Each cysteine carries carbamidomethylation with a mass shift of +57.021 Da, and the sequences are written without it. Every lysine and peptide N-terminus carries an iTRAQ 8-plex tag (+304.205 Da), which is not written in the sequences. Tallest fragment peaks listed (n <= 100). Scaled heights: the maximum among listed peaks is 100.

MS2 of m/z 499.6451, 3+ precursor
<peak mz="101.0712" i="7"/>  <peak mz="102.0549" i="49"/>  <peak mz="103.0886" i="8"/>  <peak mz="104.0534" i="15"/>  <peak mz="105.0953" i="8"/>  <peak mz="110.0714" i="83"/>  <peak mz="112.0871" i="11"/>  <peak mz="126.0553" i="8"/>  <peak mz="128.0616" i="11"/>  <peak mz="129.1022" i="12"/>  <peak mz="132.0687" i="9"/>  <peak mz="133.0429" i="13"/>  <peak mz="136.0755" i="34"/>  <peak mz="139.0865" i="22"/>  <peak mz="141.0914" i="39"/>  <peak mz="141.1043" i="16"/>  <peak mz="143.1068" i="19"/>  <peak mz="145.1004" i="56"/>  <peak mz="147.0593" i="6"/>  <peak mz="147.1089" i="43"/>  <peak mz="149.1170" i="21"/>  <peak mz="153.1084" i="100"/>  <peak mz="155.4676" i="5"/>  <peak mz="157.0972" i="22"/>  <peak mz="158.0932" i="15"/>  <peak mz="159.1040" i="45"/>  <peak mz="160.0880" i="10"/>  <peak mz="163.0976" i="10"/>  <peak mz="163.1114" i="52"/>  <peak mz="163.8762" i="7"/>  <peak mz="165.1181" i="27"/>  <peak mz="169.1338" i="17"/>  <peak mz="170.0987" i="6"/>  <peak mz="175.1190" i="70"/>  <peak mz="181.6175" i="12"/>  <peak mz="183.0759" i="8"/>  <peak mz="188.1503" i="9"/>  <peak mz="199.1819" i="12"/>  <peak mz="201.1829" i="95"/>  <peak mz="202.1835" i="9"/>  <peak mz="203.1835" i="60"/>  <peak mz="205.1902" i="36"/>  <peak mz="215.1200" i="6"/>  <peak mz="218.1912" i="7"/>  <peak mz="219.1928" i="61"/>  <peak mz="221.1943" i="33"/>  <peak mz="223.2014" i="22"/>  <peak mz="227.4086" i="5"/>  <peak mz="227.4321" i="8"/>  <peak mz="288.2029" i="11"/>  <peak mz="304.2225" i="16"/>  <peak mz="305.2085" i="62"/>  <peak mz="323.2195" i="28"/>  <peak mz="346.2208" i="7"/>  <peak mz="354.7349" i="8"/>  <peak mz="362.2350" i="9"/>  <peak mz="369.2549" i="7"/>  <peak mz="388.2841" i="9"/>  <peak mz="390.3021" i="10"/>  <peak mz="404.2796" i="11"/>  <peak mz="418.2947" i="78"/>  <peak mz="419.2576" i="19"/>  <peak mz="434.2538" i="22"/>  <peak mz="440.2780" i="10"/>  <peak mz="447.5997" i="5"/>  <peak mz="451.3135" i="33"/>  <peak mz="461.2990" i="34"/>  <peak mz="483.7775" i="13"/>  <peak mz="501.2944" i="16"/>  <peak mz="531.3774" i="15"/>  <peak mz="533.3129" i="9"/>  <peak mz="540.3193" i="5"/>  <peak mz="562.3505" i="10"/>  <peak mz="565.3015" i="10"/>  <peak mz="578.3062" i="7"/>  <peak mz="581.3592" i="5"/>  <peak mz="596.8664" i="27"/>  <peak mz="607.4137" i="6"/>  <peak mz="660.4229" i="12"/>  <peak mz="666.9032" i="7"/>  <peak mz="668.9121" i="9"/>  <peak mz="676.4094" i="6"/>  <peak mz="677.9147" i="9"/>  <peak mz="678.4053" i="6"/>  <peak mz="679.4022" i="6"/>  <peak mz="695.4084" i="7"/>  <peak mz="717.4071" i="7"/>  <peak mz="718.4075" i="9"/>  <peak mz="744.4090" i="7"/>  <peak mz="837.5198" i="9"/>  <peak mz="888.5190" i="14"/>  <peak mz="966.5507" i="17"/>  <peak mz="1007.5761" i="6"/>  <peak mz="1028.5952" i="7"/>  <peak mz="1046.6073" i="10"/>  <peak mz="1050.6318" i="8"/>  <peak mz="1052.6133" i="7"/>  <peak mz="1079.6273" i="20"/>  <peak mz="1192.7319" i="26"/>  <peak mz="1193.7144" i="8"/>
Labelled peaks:
175.1190,y1
607.4137,y2
354.7349,y3++
837.5198,y4
419.2576,y4++
966.5507,y5
483.7775,y5++
1079.6273,y6
540.3193,y6++
418.2947,b1
531.3774,b2
660.4229,b3
158.0932,y1-NH3
346.2208,y3-NH3++
390.3021,a1
102.0549,imm E
112.0871,imm R-NH3
305.2085,intact tag
Plausible peptides:
- LIEETKR: 98%
Elemental formula: C52[13C]14H117N17[15N]2O19
Calculated mass: 1495.9184 Da
Mass error: -3.3 ppm
Matched intensity: 22%
Measured neutral mass: 1495.913 Da

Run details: Sample source (organism): Capra hircus. Experimental condition: strain: Anhui white goat; material: ovary; itraq mix: prepubertal and pubertal ovaries. The digest was prepared with trypsin. The measurements were made on Q Exactive HF.